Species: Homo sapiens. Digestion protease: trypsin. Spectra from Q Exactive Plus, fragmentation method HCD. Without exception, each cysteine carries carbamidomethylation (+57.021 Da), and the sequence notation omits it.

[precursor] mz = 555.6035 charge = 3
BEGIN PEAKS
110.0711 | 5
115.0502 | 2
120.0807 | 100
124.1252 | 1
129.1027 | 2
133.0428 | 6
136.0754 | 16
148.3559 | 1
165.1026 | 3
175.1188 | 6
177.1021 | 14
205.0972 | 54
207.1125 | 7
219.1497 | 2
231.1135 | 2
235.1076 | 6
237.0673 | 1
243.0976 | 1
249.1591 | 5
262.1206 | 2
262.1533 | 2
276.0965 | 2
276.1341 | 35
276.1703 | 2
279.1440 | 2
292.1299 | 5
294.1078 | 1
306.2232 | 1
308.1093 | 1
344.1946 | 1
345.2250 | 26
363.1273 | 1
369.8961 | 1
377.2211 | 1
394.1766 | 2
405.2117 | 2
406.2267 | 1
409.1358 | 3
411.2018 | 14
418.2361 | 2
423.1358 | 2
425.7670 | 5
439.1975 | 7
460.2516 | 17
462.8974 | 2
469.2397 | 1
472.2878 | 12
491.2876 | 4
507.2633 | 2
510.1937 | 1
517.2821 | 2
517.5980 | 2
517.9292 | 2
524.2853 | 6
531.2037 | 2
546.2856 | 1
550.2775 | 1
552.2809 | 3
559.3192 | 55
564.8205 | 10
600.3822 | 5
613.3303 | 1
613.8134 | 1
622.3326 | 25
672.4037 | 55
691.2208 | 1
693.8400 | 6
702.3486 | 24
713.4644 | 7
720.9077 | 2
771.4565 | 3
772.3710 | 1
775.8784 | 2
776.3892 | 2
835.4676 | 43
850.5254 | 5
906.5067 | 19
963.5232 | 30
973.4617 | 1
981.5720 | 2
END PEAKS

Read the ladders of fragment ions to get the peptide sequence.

Precursor: m/z 555.6035; charge: 3+; neutral mass: 1663.789 Da.

The y ladder begins at 19.018 (water plus a proton) and is read from the C-terminus:
y1 175.1188: +156.1010 = R
y2 262.1533: +87.0345 = S
y4 472.2878: +210.1345 = a gap consistent with L/I + P
y5 600.3822: +128.0944 = K
y6 713.4644: +113.0822 = L/I
y7 850.5254: +137.0610 = H
y8 981.5720: +131.0466 = M
The last y ion falls 683.22 short of MH+, which corresponds to a gap of unknown composition

Take a proton (1.007) as the start and read the b series from the N-terminus:
b? 115.0502: +114.0429 = a gap consistent with N, or G + G
b? 262.1206: +147.0704 = F

Between the cleavages of b 262.1206 and y 981.5720, by the precursor mass: 422.11 = a gap of unknown composition

These singly charged ions give only part of the sequence: {114.0429}F{422.11}MHLK{210.1345}SR. L stands for leucine or isoleucine, which have the same mass.

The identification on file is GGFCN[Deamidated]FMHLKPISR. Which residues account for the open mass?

The gap of 114.0429 is GG, calculated 114.043.
The gap of 422.11 is C[Carbamidomethyl]N[Deamidated]F, calculated 422.126.
The gap of 210.1345 is PI, calculated 210.137.
Its calculated mass is 1663.796 Da, and the precursor gives 1663.789.

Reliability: 99%
Fragment annotation:
ion	m/z
Imm-H	110.07
b2	115.05
Imm-F	120.08
Imm-C(cam)	133.04
y1	175.12
b3	262.12
y2	262.15
FCN[Deamidated] internal	423.14
y7^2	425.77
y4	472.29
y8^2	491.29
N[Deamidated]FMH internal	531.20
y9^2	564.82
y5	600.38
y10-H2O^2	613.33
y10^2	622.33
y11-NH3^2	693.84
y11^2	702.35
y6	713.46
y12^2	775.88
y7	850.53
y8	981.57